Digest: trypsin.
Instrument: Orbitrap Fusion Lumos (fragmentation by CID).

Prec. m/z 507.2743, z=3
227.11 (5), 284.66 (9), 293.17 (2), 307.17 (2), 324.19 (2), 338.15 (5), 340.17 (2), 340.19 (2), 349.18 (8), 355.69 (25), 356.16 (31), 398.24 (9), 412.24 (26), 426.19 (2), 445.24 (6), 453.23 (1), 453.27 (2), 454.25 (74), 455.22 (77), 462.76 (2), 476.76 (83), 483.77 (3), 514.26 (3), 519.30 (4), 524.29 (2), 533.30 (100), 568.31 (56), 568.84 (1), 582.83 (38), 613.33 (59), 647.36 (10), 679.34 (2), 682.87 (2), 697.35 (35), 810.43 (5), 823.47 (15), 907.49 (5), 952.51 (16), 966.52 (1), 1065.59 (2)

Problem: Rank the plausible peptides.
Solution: VREEVPLELVEAH [99%]

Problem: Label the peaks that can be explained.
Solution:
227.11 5 y2
284.66 9 y5(2+)
293.17 2 n/a
307.17 2 b5(2+)
324.19 2 n/a
338.15 5 y3-18
340.17 2 y6-18(2+)
340.19 2 internal PLE
349.18 8 y6(2+)
355.69 25 b6(2+)
356.16 31 y3
398.24 9 n/a
412.24 26 b7(2+)
426.19 2 n/a
445.24 6 y8-18(2+)
453.23 1 n/a
453.27 2 internal PLEL
454.25 74 y8(2+)
455.22 77 y4
462.76 2 n/a
476.76 83 b8(2+)
483.77 3 n/a
514.26 3 b4
519.30 4 n/a
524.29 2 b9-18(2+)
533.30 100 b9(2+)
568.31 56 y5
568.84 1 n/a
582.83 38 b10(2+)
613.33 59 b5
647.36 10 b11(2+)
679.34 2 y6-18
682.87 2 b12(2+)
697.35 35 y6
810.43 5 y7
823.47 15 b7
907.49 5 y8
952.51 16 b8
966.52 1 n/a
1065.59 2 b9

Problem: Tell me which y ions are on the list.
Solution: y2, y3, y4, y5, y6, y7 and y8.

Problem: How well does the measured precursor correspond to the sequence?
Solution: Referenced to the computed m/z of 507.2753, the error is -2.1 ppm.

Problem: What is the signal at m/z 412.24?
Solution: The peak at m/z 412.24 is b7(2+): the first 7 residues (VREEVPL), charge 2+.

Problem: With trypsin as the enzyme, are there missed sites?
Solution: 1 missed, following R2.